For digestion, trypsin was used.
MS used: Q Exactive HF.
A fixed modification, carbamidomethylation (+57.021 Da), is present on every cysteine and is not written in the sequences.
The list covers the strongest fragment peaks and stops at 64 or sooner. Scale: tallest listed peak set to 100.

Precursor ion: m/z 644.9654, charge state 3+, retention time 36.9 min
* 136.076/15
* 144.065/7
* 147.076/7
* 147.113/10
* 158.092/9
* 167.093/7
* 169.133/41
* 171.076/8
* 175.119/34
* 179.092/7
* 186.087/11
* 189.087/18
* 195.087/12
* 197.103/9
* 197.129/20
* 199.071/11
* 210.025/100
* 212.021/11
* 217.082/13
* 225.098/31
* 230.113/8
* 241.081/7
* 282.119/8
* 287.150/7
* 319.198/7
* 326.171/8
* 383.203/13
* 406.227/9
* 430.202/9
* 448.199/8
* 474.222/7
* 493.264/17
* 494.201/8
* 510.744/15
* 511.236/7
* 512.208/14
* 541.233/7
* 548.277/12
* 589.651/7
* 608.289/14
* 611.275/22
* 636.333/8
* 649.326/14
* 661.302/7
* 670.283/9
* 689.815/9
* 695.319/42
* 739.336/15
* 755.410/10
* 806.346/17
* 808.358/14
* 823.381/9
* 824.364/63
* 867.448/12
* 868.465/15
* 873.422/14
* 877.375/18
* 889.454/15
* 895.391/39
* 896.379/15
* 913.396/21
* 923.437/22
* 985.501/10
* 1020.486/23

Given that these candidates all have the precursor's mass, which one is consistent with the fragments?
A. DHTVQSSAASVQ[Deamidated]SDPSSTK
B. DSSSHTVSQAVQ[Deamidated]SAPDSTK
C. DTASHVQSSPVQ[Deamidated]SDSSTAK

The answer is C. The b and y ion matches total 1 for A, 1 for B and 16 for C.

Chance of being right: 0.99
Annotated peaks: 147.113 [y1]; 169.133 [int PV-CO]; 189.087 [a2]; 197.103 [int SH-CO]; 197.129 [int PV]; 199.071 [b2-H2O]; 217.082 [b2]; 225.098 [int SH]; 319.198 [y3]; 326.171 [int PVQ[Deamidated]]; 406.227 [y4]; 448.199 [b9-H2O(2+)]; 493.264 [y5]; 494.201 [b5-H2O]; 510.744 [y10(2+)]; 512.208 [b5]; 608.289 [y6]; 611.275 [b6]; 695.319 [y7]; 739.336 [b7]; 806.346 [y8-H2O]; 808.358 [b8-H2O]; 823.381 [y16(2+)]; 824.364 [y8]; 895.391 [b9-H2O]; 896.379 [b9-NH3]; 913.396 [b9]; 923.437 [y9]; 1020.486 [y10]